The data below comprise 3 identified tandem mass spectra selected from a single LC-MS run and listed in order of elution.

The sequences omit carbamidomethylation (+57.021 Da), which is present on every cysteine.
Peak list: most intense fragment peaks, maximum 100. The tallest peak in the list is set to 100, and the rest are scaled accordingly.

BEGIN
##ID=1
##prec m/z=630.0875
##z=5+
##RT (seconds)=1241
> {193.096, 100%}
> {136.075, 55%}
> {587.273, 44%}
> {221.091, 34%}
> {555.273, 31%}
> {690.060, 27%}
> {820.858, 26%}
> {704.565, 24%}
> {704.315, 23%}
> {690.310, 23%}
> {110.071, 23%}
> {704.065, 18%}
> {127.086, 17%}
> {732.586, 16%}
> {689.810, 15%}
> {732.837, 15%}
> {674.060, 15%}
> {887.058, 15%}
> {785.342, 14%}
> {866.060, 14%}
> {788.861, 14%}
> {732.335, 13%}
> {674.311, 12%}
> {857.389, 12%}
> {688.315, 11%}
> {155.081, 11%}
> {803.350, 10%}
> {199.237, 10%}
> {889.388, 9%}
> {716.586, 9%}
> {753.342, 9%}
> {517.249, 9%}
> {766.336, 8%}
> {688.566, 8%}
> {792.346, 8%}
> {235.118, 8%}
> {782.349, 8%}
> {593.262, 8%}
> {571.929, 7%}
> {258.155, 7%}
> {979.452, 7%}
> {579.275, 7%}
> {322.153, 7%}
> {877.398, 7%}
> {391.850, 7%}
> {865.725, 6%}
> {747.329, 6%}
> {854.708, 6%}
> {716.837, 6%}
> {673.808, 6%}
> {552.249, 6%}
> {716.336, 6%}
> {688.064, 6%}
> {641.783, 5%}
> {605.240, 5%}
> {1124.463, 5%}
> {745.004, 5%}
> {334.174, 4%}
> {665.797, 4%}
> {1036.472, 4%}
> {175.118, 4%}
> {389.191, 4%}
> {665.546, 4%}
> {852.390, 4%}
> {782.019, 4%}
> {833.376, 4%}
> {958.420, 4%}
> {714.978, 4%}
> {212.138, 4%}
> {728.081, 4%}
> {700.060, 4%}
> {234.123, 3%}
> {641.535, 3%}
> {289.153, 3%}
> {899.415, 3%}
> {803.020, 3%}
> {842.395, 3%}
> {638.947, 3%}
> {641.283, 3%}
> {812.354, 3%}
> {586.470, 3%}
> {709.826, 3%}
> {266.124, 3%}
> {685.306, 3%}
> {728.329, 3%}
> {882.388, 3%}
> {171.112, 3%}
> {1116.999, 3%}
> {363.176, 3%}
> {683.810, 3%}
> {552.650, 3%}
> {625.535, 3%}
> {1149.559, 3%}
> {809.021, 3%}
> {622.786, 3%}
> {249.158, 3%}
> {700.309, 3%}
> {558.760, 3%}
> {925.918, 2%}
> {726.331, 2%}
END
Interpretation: GYLGPPHQGPPMHHASGHDTRGPSSHEM[Oxidation]R 99%
Fragment ions: [(110.07, "Imm-H"), (127.09, "GP-CO internal"), (136.08, "Imm-Y"), (155.08, "GP internal"), (171.11, "LG internal"), (175.12, "y1"), (193.10, "a2"), (221.09, "b2"), (235.12, "PH internal"), (258.16, "y2-CH4SO"), (266.12, "HQ internal"), (322.15, "y2"), (334.17, "b3"), (363.18, "PHQ internal"), (389.19, "GPPH internal"), (391.85, "y10³⁺"), (517.25, "PPHQG internal"), (555.27, "y10-CH4SO²⁺"), (587.27, "y10²⁺"), (593.26, "y16³⁺"), (638.95, "y17³⁺"), (704.32, "y12-H2O²⁺"), (714.98, "y19³⁺"), (747.33, "y20³⁺"), (753.34, "y14-CH4SO²⁺"), (766.34, "y21³⁺"), (785.34, "y14²⁺"), (788.86, "y15-CH4SO²⁺"), (809.02, "y22³⁺"), (820.86, "y15²⁺"), (852.39, "b17-H2O²⁺"), (854.71, "y23³⁺"), (857.39, "y16-CH4SO²⁺"), (887.06, "y24³⁺"), (889.39, "y16²⁺"), (899.42, "b26³⁺")]

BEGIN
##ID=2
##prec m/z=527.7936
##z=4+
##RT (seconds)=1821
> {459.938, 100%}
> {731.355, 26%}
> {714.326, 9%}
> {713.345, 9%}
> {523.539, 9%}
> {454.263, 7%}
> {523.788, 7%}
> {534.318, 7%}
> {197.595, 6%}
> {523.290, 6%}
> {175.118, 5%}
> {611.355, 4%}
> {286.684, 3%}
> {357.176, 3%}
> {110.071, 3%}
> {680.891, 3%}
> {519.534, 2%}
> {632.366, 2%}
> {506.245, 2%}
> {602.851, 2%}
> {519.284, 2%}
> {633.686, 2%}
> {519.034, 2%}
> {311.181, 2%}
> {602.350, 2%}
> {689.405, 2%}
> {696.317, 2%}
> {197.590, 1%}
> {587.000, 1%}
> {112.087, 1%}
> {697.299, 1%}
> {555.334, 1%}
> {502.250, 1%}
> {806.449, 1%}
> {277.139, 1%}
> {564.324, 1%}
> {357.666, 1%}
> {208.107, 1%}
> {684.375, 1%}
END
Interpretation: QPHRPDPGRPVGLEQLRR 90%
Fragment ions: [(110.07, "Imm-H"), (112.09, "Imm-R-NH3"), (175.12, "y1"), (208.11, "b2-H2O"), (286.68, "y4²⁺"), (311.18, "PGR internal"), (357.18, "b6-H2O²⁺"), (357.67, "b6-NH3²⁺"), (459.94, "y12³⁺"), (502.25, "b4-NH3"), (506.25, "HRPD internal"), (523.29, "p-H2O⁴⁺"), (523.54, "p-NH3⁴⁺"), (523.79, "p-NH3⁴⁺ M+1"), (534.32, "y9²⁺"), (555.33, "y4-NH3"), (564.32, "PGRPVG internal"), (632.37, "y11-NH3²⁺"), (680.89, "y12-NH3²⁺"), (684.38, "y5-NH3"), (689.41, "y12²⁺"), (713.35, "b6-H2O"), (714.33, "b6-NH3"), (731.36, "b6")]

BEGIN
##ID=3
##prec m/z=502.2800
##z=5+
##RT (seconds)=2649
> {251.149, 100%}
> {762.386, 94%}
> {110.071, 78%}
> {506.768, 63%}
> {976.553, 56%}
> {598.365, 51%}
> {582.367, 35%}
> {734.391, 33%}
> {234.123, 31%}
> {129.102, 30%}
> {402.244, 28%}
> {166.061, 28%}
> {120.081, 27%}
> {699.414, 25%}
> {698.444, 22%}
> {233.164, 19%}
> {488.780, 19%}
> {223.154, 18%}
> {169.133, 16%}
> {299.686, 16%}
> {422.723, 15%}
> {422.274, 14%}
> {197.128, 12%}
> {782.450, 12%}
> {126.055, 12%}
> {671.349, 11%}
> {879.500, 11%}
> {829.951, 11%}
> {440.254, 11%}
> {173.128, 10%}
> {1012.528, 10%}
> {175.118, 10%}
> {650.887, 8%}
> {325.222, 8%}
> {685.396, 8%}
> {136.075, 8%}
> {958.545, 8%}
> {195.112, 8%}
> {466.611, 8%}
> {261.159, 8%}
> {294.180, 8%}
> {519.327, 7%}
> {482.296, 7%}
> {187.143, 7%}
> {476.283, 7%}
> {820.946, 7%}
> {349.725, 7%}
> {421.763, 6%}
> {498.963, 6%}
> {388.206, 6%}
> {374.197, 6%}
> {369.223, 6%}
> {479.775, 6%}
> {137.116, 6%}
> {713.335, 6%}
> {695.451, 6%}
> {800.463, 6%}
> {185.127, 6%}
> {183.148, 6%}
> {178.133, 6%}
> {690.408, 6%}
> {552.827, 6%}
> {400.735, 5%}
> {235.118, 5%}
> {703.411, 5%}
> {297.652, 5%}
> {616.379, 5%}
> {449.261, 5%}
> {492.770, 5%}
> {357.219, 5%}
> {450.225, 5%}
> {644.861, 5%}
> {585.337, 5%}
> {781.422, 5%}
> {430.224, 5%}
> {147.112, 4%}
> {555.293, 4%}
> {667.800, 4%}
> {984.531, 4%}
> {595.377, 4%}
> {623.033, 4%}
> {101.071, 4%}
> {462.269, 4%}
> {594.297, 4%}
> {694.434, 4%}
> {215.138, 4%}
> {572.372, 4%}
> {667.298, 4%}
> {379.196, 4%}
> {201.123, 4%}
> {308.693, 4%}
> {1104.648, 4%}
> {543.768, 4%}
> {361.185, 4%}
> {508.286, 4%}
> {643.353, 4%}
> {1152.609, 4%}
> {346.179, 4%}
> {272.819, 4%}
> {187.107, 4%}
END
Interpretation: LHPGREGPPAPPPVKPPPSPVNIR as its M+1 isotope 90%
Fragment ions: [(110.07, "Imm-H"), (169.13, "PV-CO internal"), (175.12, "y1"), (195.11, "PP internal"), (197.13, "PV internal"), (223.15, "a2"), (235.12, "HP internal"), (251.15, "b2"), (294.18, "PPV internal"), (299.69, "y5²⁺"), (325.22, "PVK internal"), (374.20, "b7²⁺"), (379.20, "PPPS internal"), (402.24, "y3"), (422.27, "PPVK internal"), (422.72, "b8²⁺"), (440.25, "y8²⁺"), (466.61, "y13³⁺"), (479.78, "y9-H2O²⁺"), (488.78, "y9²⁺"), (498.96, "y14³⁺"), (506.77, "b10²⁺"), (519.33, "PPPVK internal"), (552.83, "y10²⁺"), (555.29, "b11²⁺"), (594.30, "PGREGP internal"), (598.37, "y5"), (616.38, "PPPVKP internal"), (650.89, "y12²⁺"), (685.40, "y6"), (690.41, "y13-H2O²⁺"), (699.41, "y13²⁺"), (782.45, "y7"), (879.50, "y8"), (958.55, "y9-H2O"), (976.55, "y9"), (984.53, "a10"), (1012.53, "b10"), (1104.65, "y10")]

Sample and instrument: The sample was obtained from Homo sapiens. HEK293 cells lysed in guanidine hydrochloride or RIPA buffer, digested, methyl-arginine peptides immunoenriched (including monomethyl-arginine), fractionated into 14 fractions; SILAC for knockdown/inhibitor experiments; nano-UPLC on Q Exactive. The sample: strain: HEK293; material: cells; method: SILAC labelling; fraction: 04. The peptides result from digestion with trypsin. Which fragmentation method? HCD.